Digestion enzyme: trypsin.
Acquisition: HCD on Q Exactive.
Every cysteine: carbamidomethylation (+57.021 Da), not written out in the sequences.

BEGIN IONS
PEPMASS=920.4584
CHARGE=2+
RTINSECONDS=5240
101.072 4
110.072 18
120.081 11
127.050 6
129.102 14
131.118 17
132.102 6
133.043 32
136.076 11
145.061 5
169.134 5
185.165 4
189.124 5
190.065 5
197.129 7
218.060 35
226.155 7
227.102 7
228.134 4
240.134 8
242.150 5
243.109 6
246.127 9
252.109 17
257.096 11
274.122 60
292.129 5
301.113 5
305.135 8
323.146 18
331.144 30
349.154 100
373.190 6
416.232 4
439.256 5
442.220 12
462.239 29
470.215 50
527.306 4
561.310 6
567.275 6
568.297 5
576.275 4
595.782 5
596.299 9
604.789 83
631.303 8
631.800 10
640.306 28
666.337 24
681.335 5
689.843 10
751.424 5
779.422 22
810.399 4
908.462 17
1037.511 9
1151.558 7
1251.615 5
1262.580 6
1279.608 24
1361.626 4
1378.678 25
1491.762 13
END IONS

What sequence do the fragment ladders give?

With a charge of 2+, the precursor at m/z 920.4584 amounts to 1838.902 Da as a neutral molecule.

y ions: C-terminus first, starting mass water plus a proton (19.018):
y1 132.102: +113.084 = L/I
y2 189.124: +57.022 = G
y3 349.154: +160.030 = C(+57.02)
y4 462.239: +113.085 = L/I
y5 561.310: +99.071 = V
Last y ion to whole peptide (MH+): 1278.60 = residues not identified by this step

b ions in order from the N-terminus, measured from a proton (1.007):
b2 252.109: +251.102 = maybe H + N; order not shown
b3 323.146: +71.037 = A
b4 470.215: +147.069 = F
b6 666.337: +196.122 = maybe P + V; order not shown
b7 779.422: +113.085 = L/I
b8 908.462: +129.040 = E
b9 1037.511: +129.049 = E
b10 1151.558: +114.047 = N
b 1279.608: +128.050 = maybe Q, or A + G; order not shown
b 1378.678: +99.070 = V
b 1491.762: +113.084 = L/I
Interval from the last b ion to the full peptide (MH+ less H2O): 330.14 = residues not identified by this step

These singly charged ions give only part of the sequence: [gap 251.102]AF[gap 196.122]LEEN[gap 128.050]VLCGL. I and L are not distinguished.

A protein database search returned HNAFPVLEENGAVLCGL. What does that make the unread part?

251.102 = HN (calculated 251.102)
196.122 = PV (calculated 196.121)
128.050 = GA (calculated 128.059)
Total: 1838.899 Da calculated, 1838.902 Da from the precursor.

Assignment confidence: almost certain
Assignments:
349.154	y3
604.789	b11^2+
274.122	internal LC
470.215	b4
218.060	internal CG
133.043	immonium C(cam)
331.144	y3-18
462.239	y4
640.306	b12^2+
1378.678	b13
1279.608	b12
666.337	b6
779.422	b7
323.146	b3
110.072	immonium H
908.462	b8
252.109	b2
1491.762	b14
442.220	a4
120.081	immonium F
689.843	b13^2+
631.800	b12-17^2+
246.127	internal LC-28
1037.511	b9
631.303	b12-18^2+
305.135	b3-18
197.129	internal PV
1151.558	b10
373.190	internal VLC
132.102	y1
561.310	y5
243.109	internal NGA
1262.580	b12-17
189.124	y2
439.256	internal PVLE
568.297	internal PVLEE
190.065	internal CG-28
301.113	internal ENG
595.782	b11-18^2+
169.134	internal PV-28
1251.615	a12
681.335	b13-17^2+
751.424	a7
228.134	internal GAV
576.275	b10^2+